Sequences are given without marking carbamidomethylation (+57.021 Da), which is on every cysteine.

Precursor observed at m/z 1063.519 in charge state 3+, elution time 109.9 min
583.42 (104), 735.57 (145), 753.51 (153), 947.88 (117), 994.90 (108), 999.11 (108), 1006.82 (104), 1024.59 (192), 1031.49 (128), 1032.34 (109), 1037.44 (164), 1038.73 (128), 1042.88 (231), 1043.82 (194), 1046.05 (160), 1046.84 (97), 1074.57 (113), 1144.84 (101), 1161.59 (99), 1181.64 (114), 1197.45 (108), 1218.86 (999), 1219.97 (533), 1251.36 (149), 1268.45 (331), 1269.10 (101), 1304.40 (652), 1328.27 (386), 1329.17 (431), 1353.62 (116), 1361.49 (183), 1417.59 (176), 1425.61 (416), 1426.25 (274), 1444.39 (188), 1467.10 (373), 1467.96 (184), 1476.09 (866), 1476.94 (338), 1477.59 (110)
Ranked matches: no reliable match
Neutral mass: 3187.535 Da

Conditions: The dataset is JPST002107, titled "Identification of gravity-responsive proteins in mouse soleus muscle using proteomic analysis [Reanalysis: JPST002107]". Source organism: Mus musculus. Sample details: strain: C57BL/6J; material: soleus muscle; treatment: hypergravity. Enzyme: trypsin. The peptides were measured on LTQ Orbitrap Elite. MS2 resolution: low (0.5 m/z tolerance).